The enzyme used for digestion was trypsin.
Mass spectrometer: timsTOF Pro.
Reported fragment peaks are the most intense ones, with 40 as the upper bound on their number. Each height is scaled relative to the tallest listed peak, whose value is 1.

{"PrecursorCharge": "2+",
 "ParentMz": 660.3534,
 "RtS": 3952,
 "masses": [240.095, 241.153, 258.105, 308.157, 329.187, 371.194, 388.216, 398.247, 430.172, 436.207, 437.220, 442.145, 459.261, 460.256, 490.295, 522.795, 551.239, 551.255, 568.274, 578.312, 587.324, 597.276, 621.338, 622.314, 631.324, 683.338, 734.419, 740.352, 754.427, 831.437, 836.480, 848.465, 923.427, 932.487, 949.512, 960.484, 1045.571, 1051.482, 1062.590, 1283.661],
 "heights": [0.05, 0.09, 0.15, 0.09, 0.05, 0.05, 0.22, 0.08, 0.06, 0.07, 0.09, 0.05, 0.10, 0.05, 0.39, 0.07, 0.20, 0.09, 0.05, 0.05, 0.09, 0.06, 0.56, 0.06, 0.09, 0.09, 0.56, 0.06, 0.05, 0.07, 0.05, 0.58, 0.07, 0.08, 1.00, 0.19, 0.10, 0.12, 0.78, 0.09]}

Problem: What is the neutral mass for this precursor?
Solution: Taking the proton mass 1.00728 off the m/z and then multiplying by 2 gives 1318.692 Da.

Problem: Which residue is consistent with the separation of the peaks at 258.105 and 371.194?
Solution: The separation is 113.089, consistent with leucine or isoleucine (L/I) at residue mass 113.084.

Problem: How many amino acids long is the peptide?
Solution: It contains 11 residues.

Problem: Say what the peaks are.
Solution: y4+ (490.295) | y5+ (621.338) | y6+ (734.419) | y7+ (848.465) | y8+ (949.512) | y9+ (1062.590) | b2+ (258.105) | b3+ (371.194) | y7-NH3+ (831.437) | y8-NH3+ (932.487) | y9-NH3+ (1045.571) | y9-H2O++ (522.795) | y10-NH3++ (587.324) | b2-H2O+ (240.095) | b5-H2O+ (568.274)

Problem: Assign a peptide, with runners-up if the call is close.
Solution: EQLTNLMTTLR [secure, 99%]

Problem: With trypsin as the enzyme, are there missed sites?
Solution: No missed sites.

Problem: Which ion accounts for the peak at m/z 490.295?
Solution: m/z 490.295 = y4+; the last 4 residues (TTLR), charge 1+.

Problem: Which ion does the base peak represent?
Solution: The ion at m/z 949.512 is y8+, corresponding to the last 8 residues (TNLMTTLR), charge 1+.